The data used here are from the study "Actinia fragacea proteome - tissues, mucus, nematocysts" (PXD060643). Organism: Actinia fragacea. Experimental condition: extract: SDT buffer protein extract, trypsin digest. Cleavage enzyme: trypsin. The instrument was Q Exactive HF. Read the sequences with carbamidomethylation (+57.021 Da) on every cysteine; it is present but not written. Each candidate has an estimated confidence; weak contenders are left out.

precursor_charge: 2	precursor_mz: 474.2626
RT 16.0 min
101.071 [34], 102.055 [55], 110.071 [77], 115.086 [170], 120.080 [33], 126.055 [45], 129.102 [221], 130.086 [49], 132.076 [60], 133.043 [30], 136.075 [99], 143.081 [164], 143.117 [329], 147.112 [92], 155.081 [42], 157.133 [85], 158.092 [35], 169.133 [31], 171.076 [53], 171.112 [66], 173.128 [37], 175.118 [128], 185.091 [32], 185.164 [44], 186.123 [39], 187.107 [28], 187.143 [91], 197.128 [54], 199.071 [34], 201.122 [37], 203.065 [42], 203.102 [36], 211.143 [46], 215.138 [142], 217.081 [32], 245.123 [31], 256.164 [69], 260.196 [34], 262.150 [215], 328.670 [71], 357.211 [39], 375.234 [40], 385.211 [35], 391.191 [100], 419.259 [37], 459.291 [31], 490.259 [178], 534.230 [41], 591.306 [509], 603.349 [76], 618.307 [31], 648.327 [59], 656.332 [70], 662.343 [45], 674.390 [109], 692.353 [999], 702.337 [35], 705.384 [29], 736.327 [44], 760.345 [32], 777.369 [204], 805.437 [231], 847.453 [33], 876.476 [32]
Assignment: AAITTVESR [near certain, 99%]
Modifications: none
Formula: C39H70N12O15
Cleavage: one end was not made by the enzyme
Residues whose order the peaks leave open: none
Identified fragments: 102.055 imm(E) | 115.086 a2 | 143.081 b2 | 158.092 y1-NH3 | 173.128 int(TV-CO) | 175.118 y1 | 185.091 int(TT-H2O) | 187.143 int(IT-CO) | 197.128 int(IT-H2O) | 199.071 int(ES-H2O) | 201.122 int(TV) | 203.102 int(TT) | 215.138 int(IT) | 217.081 int(ES) | 245.123 y2-NH3 | 256.164 b3 | 262.150 y2 | 357.211 b4 | 391.191 y3 | 490.259 y4 | 591.306 y5 | 692.353 y6 | 805.437 y7 | 876.476 y8